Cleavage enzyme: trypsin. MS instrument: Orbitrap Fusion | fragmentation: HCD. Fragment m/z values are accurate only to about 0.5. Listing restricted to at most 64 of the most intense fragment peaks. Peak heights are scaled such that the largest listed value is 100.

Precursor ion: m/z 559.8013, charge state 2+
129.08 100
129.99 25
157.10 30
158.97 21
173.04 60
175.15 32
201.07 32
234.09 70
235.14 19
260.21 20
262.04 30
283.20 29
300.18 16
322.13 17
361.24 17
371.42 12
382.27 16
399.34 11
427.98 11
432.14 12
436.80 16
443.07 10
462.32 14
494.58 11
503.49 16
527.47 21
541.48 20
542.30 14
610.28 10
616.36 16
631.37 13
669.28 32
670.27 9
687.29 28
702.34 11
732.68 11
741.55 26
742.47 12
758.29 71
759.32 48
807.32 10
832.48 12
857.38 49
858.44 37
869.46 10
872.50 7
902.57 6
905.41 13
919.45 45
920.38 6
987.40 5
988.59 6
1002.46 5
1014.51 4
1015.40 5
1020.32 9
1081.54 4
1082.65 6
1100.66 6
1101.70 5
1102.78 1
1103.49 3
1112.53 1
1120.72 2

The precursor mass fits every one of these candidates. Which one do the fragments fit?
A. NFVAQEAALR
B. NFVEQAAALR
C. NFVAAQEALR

NFVAAQEALR, listed as C.

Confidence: secure
Identified fragments: 157.10 (y1-H2O) | 175.15 (y1) | 234.09 (a2) | 262.04 (b2) | 361.24 (b3) | 432.14 (b4) | 616.36 (y5) | 631.37 (b6) | 687.29 (y6) | 758.29 (y7) | 857.38 (y8) | 987.40 (y9-NH3)